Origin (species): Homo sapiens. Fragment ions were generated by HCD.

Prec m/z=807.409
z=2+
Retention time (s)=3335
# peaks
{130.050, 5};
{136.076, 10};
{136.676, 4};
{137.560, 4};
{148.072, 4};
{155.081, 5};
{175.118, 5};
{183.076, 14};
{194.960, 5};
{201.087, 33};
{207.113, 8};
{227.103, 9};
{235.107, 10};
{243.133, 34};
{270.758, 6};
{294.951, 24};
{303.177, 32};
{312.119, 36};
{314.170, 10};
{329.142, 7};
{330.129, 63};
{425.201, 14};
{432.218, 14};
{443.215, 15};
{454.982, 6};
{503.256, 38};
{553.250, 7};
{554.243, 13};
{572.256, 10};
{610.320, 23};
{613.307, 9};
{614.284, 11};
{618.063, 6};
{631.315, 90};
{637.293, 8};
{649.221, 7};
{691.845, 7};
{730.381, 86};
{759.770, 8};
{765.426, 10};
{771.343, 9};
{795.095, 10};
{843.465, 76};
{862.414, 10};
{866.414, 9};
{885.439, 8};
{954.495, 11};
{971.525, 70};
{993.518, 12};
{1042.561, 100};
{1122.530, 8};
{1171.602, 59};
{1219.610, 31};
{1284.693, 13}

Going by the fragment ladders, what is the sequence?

Given a precursor m/z of 807.409 and a charge of 2+, the neutral mass equals 1612.803 Da.

y series, read from the C-terminus, beginning at water plus a proton (19.018):
y1 175.118: +156.100 = R
y2 303.177: +128.059 = Q
y3 432.218: +129.041 = E
y4 503.256: +71.038 = A
y5 631.315: +128.059 = Q
y6 730.381: +99.066 = V
y7 843.465: +113.084 = L/I
y8 971.525: +128.060 = Q
y9 1042.561: +71.036 = A
y10 1171.602: +129.041 = E
y11 1284.693: +113.091 = L/I
From the final y ion to the full peptide (MH+): 329.12 = a gap that this step does not resolve

b series (read from the N-terminus; start 1.007, a proton):
b2 201.087: +200.080 = a gap, perhaps A + E
b3 330.129: +129.042 = E
b4 443.215: +113.086 = L/I
b5 572.256: +129.041 = E
b7 771.343: +199.087 = a gap, perhaps A + Q

What the steps support is <gap 200.080>ELEAQLVQAEQR; they leave the rest open. Each L may be isoleucine.

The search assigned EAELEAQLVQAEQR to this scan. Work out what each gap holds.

EA weighs 200.080, for the gap of 200.080.
Its calculated mass is 1612.806 Da, and the precursor gives 1612.803.

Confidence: confident, 99%
Ion assignments: 175.118 is y1; 303.177 is y2; 432.218 is y3; 503.256 is y4; 631.315 is y5; 730.381 is y6; 843.465 is y7; 971.525 is y8; 1042.561 is y9; 1171.602 is y10; 1284.693 is y11; 201.087 is b2; 330.129 is b3; 443.215 is b4; 572.256 is b5; 771.343 is b7; 613.307 is y5-H2O; 614.284 is y5-NH3; 954.495 is y8-NH3; 183.076 is b2-H2O; 312.119 is b3-H2O; 425.201 is b4-H2O; 554.243 is b5-H2O; 243.133 is internal-EL; 314.170 is internal-AEL; 329.142 is internal-EAQ